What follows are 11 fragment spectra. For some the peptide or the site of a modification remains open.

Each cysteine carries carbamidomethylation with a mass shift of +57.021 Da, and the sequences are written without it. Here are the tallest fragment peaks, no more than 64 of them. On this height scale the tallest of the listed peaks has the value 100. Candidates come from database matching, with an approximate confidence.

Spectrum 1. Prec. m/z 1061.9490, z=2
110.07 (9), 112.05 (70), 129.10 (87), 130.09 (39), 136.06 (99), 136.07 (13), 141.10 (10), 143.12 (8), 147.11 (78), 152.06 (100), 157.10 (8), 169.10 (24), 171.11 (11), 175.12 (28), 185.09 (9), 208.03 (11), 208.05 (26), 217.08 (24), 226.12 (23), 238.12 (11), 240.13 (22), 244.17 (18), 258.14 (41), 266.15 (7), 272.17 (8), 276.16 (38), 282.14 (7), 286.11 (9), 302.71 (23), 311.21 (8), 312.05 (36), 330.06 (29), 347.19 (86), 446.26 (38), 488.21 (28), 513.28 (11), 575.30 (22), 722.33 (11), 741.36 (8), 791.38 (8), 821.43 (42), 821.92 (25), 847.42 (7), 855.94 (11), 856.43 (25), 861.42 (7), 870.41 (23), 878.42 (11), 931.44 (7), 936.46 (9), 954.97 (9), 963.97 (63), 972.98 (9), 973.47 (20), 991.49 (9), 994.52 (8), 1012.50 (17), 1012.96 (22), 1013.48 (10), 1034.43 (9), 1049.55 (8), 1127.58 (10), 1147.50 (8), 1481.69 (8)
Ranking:
1) TDS[+79.9663]PRNST[+79.9663]ILSSEEVAEK (0.50)
2) TDS[+79.9663]PRNS[+79.9663]TILSSEEVAEK (0.40)
Peak identities under the best match: [(129.10, "y1-H2O"), (130.09, "y1-NH3"), (147.11, "y1"), (217.08, "b2"), (258.14, "y2-H2O"), (276.16, "y2"), (286.11, "b3-H3PO4"), (347.19, "y3"), (446.26, "y4"), (575.30, "y5"), (791.38, "y7"), (821.43, "y15-H3PO4++"), (861.42, "y15-H2O++"), (870.41, "y15++"), (878.42, "y8"), (973.47, "y9-H2O"), (991.49, "y9"), (1012.96, "precursor-H3PO4++"), (1034.43, "b9-H3PO4"), (1147.50, "b10-H3PO4")]

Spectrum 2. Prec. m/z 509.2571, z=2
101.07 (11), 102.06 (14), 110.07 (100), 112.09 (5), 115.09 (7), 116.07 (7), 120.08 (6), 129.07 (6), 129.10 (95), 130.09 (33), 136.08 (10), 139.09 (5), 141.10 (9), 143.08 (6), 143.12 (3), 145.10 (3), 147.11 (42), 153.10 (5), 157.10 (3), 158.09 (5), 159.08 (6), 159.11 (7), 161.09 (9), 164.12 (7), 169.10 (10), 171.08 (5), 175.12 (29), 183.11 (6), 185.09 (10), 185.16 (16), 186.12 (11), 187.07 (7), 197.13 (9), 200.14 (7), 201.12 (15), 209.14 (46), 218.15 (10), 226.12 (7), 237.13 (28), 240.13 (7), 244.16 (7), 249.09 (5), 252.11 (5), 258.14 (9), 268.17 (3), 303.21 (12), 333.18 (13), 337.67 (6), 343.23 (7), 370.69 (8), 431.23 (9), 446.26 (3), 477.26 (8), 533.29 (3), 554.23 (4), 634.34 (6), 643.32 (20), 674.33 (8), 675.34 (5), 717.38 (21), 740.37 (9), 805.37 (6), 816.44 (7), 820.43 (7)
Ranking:
1) HVM[+15.9949]TSIGEK (0.99)
Peak identities: [(102.06, "E immonium"), (110.07, "H immonium"), (129.10, "y1-H2O"), (130.09, "y1-NH3"), (147.11, "y1"), (209.14, "a2"), (237.13, "b2"), (258.14, "y2-H2O"), (333.18, "y3"), (446.26, "y4"), (477.26, "precursor-CH4SO++"), (533.29, "y5"), (634.34, "y6"), (717.38, "y7-CH4SO")]

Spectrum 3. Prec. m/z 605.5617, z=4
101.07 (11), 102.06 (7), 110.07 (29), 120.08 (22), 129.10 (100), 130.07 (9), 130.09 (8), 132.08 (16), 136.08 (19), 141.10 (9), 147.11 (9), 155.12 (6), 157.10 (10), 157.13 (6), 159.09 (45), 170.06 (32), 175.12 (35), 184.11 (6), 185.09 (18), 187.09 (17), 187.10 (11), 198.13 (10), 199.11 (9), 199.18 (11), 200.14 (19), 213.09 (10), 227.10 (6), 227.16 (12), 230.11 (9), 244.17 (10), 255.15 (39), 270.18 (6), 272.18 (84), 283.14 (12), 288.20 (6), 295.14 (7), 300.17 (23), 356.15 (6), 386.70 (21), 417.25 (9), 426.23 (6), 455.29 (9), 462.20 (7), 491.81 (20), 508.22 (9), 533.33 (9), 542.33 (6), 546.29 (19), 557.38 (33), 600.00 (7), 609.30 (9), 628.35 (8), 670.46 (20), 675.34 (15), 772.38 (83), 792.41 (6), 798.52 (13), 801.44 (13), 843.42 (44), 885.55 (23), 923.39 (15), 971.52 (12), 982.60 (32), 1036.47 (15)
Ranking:
1) WILPDSAHQTGEIKAPEEIER (0.90)
Peak identities: [(101.07, "Q immonium"), (102.06, "E immonium"), (110.07, "H immonium"), (159.09, "W immonium"), (175.12, "y1"), (272.18, "a2"), (300.17, "b2"), (356.15, "int(PEE)"), (386.70, "y6++"), (417.25, "y3"), (426.23, "int(KAPE)"), (508.22, "int(PDSAH)"), (546.29, "y4"), (675.34, "y5"), (772.38, "y6"), (843.42, "y7"), (971.52, "y8")]

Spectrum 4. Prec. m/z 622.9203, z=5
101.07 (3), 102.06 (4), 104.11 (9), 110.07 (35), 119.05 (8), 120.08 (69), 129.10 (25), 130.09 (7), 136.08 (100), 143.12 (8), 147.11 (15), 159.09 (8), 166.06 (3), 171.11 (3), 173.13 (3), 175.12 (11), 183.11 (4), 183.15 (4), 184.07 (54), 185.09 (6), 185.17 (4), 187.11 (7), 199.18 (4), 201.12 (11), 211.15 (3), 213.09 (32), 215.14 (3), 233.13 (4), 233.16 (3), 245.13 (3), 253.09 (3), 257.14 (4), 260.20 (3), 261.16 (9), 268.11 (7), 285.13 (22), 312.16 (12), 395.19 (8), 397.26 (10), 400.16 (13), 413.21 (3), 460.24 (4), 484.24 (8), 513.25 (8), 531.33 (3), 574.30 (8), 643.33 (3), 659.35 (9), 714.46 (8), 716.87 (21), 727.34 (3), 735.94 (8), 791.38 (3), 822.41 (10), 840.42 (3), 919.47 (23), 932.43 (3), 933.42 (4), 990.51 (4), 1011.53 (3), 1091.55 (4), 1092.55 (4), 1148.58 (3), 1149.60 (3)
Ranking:
1) FHDLVDLVAHVADLYPDVTAPYFDHLK (0.99)
Peak identities: [(110.07, "H immonium"), (120.08, "F immonium"), (129.10, "y1-H2O"), (130.09, "y1-NH3"), (136.08, "Y immonium"), (143.12, "int(VA-CO)"), (147.11, "y1"), (171.11, "int(VA)"), (173.13, "int(VT-CO)"), (183.11, "int(VT-H2O)"), (185.09, "int(PD-CO)"), (201.12, "int(VT)"), (213.09, "int(PD)"), (253.09, "int(HD)"), (257.14, "a2"), (260.20, "y2"), (285.13, "b2"), (312.16, "int(PDV)"), (397.26, "y3"), (400.16, "b3"), (460.24, "y7++"), (484.24, "int(PDVTA)"), (513.25, "b4"), (574.30, "b10++"), (659.35, "y5"), (716.87, "b13++"), (727.34, "b6"), (822.41, "y6"), (840.42, "b7"), (919.47, "y7"), (990.51, "y8"), (1091.55, "y9"), (1092.55, "y9 M+1")]

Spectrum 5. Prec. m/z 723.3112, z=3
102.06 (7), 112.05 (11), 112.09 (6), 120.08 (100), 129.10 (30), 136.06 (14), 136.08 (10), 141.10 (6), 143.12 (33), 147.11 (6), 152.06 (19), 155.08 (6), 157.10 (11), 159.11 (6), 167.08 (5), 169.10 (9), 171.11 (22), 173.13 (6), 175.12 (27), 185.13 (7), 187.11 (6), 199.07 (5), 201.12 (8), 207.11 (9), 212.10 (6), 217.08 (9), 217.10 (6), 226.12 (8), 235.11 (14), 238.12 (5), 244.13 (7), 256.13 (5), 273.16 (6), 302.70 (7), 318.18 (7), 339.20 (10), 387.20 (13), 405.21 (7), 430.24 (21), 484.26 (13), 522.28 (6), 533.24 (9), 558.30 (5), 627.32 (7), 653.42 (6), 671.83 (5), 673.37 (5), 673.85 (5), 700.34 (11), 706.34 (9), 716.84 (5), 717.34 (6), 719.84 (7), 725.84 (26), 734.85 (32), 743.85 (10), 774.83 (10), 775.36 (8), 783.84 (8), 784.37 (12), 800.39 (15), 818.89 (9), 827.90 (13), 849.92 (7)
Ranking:
1) GLFSVGS[+79.9663]GGSSSPSRS[+79.9663]QPASR (0.40)
2) GLFSVGSGGSSS[+79.9663]PSRS[+79.9663]QPASR (0.15)
3) GLFS[+79.9663]VGSGGSSSPSRS[+79.9663]QPASR (0.15)
4) GLFSVGS[+79.9663]GGSSSPS[+79.9663]RSQPASR (0.10)
Peak identities under the best match: [(112.09, "R-NH3 immonium"), (120.08, "F immonium"), (143.12, "a2"), (171.11, "b2"), (175.12, "y1"), (207.11, "y4-NH3++"), (226.12, "int(SVG-H2O)"), (238.12, "int(PAS-H2O)"), (244.13, "int(SVG)"), (256.13, "int(PAS)"), (318.18, "b3"), (387.20, "b4-H2O"), (405.21, "b4"), (430.24, "y4"), (484.26, "y9-H3PO4++"), (533.24, "y9++"), (558.30, "y5"), (627.32, "y6-H3PO4"), (671.83, "y14-H3PO4++"), (783.84, "y16-H3PO4++")]

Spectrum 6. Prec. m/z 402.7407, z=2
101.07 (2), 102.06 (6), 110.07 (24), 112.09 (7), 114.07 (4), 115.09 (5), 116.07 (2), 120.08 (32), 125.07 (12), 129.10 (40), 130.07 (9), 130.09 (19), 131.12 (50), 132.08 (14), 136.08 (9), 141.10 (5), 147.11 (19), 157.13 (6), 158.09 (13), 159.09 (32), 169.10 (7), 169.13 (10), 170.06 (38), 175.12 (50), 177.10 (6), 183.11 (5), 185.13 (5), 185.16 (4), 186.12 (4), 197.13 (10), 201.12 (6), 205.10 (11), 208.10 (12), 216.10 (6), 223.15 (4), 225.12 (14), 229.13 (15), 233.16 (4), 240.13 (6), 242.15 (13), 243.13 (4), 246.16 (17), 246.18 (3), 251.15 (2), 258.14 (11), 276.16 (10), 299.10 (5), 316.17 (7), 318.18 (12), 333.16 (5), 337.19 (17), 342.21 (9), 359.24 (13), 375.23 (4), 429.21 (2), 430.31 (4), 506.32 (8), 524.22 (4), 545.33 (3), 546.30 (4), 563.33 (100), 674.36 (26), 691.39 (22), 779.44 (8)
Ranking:
1) LQGFLAR (0.99)
Peak identities: [(101.07, "Q immonium"), (112.09, "R-NH3 immonium"), (120.08, "F immonium"), (157.13, "int(LA-CO)"), (158.09, "y1-NH3"), (175.12, "y1"), (177.10, "int(GF-CO)"), (185.13, "int(LA)"), (205.10, "int(GF)"), (225.12, "b2-NH3"), (229.13, "y2-NH3"), (242.15, "b2"), (246.16, "y2"), (318.18, "int(GFL)"), (333.16, "int(QGF)"), (342.21, "y3-NH3"), (359.24, "y3"), (429.21, "b4-NH3"), (506.32, "y4"), (546.30, "y5-NH3"), (563.33, "y5"), (674.36, "y6-NH3"), (691.39, "y6")]

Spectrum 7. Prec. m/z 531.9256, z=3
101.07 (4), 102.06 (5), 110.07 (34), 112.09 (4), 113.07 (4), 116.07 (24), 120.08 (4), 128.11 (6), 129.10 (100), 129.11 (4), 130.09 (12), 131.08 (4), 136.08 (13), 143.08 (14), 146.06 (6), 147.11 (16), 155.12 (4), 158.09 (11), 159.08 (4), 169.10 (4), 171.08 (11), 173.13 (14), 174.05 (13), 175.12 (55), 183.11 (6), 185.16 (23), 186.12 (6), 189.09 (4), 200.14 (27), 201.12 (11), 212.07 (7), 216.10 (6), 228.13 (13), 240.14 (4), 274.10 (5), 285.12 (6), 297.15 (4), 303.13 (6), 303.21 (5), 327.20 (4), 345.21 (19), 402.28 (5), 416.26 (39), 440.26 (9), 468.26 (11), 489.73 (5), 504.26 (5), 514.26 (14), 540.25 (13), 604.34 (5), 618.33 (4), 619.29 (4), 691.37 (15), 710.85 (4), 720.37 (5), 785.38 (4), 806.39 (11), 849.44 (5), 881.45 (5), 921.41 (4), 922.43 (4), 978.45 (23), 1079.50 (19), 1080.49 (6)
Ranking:
1) STNIVTGDDSSDVKR (0.99)
Peak identities: [(112.09, "R-NH3 immonium"), (129.11, "R immonium"), (158.09, "y1-NH3"), (171.08, "b2-H2O"), (175.12, "y1"), (189.09, "b2"), (274.10, "int(TGD)"), (285.12, "b3-H2O"), (303.13, "b3"), (303.21, "y2"), (327.20, "int(NIV)"), (402.28, "y3"), (489.73, "y9++"), (540.25, "y10++"), (604.34, "y5"), (691.37, "y6"), (806.39, "y7"), (978.45, "y9"), (1079.50, "y10")]

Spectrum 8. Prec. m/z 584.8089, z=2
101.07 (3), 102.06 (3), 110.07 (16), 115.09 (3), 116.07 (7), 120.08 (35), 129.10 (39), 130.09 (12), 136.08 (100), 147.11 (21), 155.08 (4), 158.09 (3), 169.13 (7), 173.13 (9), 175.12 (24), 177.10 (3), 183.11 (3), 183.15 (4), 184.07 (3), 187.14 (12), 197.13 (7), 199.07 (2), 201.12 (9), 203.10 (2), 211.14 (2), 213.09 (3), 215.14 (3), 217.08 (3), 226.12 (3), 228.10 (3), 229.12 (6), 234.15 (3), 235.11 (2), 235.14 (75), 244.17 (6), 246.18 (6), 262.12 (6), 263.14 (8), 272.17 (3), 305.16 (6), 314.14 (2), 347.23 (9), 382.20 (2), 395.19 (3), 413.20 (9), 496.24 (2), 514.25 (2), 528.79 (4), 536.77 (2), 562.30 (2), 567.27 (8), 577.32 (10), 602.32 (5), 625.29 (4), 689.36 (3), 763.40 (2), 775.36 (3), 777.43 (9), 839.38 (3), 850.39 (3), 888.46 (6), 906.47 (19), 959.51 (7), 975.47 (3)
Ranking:
1) YVESLTETVK (0.99)
Peak identities: [(102.06, "E immonium"), (129.10, "y1-H2O"), (130.09, "y1-NH3"), (136.08, "Y immonium"), (147.11, "y1"), (173.13, "int(SL-CO)"), (183.11, "int(SL-H2O)"), (187.14, "int(LT-CO)"), (197.13, "int(LT-H2O)"), (199.07, "int(ES-H2O)"), (201.12, "int(SL)"), (215.14, "int(LT)"), (217.08, "int(ES)"), (229.12, "int(VE)"), (235.14, "a2"), (246.18, "y2"), (263.14, "b2"), (347.23, "y3"), (577.32, "y5"), (777.43, "y7"), (888.46, "y8-H2O"), (906.47, "y8")]

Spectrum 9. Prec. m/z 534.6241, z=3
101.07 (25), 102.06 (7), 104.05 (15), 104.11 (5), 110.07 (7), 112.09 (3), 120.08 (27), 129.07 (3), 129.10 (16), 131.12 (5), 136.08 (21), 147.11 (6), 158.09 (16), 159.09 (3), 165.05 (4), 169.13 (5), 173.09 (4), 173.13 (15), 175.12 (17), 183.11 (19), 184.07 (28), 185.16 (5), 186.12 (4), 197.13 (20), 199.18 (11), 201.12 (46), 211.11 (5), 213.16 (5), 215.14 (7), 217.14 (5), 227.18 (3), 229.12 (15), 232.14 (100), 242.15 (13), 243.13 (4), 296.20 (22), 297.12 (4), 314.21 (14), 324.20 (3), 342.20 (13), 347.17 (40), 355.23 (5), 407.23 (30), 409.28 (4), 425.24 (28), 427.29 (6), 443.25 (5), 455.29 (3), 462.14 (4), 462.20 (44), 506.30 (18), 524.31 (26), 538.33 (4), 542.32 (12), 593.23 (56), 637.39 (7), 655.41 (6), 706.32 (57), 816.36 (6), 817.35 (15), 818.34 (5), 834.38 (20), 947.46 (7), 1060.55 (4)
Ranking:
1) EVLTVLLQLMDDGR (0.99)
Peak identities: [(101.07, "Q immonium"), (102.06, "a1"), (104.05, "M immonium"), (112.09, "R-NH3 immonium"), (158.09, "y1-NH3"), (175.12, "y1"), (185.16, "int(VL-CO)"), (197.13, "int(LT-H2O)"), (199.18, "int(LL-CO)"), (201.12, "a2"), (211.11, "b2-H2O"), (213.16, "int(VL)"), (215.14, "int(LT)"), (227.18, "int(LL)"), (229.12, "b2"), (232.14, "y2"), (242.15, "int(LQ)"), (297.12, "y5++"), (314.21, "a3"), (324.20, "b3-H2O"), (342.20, "b3"), (347.17, "y3"), (355.23, "int(LLQ)"), (425.24, "b4-H2O"), (427.29, "int(LTVL)"), (443.25, "b4"), (462.20, "y4"), (524.31, "b5-H2O"), (542.32, "b5"), (593.23, "y5"), (637.39, "b6-H2O"), (655.41, "b6"), (706.32, "y6"), (816.36, "y7-H2O"), (817.35, "y7-NH3"), (834.38, "y7"), (947.46, "y8"), (1060.55, "y9")]

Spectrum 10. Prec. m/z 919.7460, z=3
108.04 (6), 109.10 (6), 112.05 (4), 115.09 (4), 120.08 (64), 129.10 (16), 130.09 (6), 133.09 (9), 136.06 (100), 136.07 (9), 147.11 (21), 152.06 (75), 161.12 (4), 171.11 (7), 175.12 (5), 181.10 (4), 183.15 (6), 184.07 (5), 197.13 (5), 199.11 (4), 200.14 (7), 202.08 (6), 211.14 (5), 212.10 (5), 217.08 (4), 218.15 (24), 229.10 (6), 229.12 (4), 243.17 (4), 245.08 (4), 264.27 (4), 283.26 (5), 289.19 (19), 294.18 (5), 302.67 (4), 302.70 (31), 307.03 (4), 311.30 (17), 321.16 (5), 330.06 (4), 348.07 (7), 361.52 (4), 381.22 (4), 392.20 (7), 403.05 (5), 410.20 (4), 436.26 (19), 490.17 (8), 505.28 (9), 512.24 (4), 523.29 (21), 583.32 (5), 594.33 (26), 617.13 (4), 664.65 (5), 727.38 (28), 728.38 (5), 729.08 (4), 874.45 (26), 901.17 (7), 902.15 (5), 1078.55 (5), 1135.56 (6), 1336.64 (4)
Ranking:
1) AAS[+79.9663]PTLAGSNLDEGGSNGGFFGSFFAAK (0.90)
Peak identities: [(115.09, "a2"), (120.08, "F immonium"), (129.10, "y1-H2O"), (130.09, "y1-NH3"), (147.11, "y1"), (184.07, "int(GGS-H2O)"), (200.14, "y2-H2O"), (202.08, "int(GGS)"), (212.10, "b3-H3PO4"), (218.15, "y2"), (289.19, "y3"), (410.20, "b5-H3PO4"), (436.26, "y4"), (490.17, "b5-H2O"), (523.29, "b6-H3PO4"), (583.32, "y5"), (594.33, "b7-H3PO4"), (727.38, "y7"), (874.45, "y8"), (1078.55, "y10"), (1135.56, "y11"), (1336.64, "y13")]

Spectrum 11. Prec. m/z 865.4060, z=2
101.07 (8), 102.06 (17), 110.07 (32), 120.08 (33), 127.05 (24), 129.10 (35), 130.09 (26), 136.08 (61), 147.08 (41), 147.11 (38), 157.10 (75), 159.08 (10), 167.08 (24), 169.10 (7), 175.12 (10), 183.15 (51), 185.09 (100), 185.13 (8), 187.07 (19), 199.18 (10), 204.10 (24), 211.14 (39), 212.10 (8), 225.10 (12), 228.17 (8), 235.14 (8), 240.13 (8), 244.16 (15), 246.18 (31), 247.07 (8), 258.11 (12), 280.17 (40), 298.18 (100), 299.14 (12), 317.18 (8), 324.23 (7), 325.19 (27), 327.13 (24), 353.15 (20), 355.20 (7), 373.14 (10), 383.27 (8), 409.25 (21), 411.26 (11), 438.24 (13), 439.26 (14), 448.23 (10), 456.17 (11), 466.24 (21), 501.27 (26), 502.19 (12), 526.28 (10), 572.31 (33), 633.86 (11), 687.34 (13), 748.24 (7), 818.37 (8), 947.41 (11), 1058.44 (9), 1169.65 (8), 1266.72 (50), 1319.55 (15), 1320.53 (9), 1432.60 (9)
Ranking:
1) SPLLDEQEMDYYVK (0.99)
Peak identities: [(101.07, "Q immonium"), (102.06, "E immonium"), (129.10, "y1-H2O"), (130.09, "y1-NH3"), (136.08, "Y immonium"), (147.11, "y1"), (157.10, "a2"), (167.08, "b2-H2O"), (183.15, "int(PL-CO)"), (185.09, "b2"), (211.14, "int(PL)"), (228.17, "y2-H2O"), (246.18, "y2"), (247.07, "int(MD)"), (258.11, "int(EQ)"), (280.17, "b3-H2O"), (298.18, "b3"), (299.14, "int(YY-CO)"), (324.23, "int(PLL)"), (327.13, "int(YY)"), (373.14, "int(DEQ)"), (383.27, "a4"), (409.25, "y3"), (411.26, "b4"), (439.26, "int(PLLD)"), (526.28, "b5"), (572.31, "y4"), (687.34, "y5"), (818.37, "y6"), (947.41, "y7"), (1058.44, "y8-NH3"), (1319.55, "y10")]

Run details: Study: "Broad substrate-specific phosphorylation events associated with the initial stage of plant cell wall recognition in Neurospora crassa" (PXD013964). Biological source: Neurospora crassa. Proteolysis: trypsin. Instrument for these spectra: Q Exactive.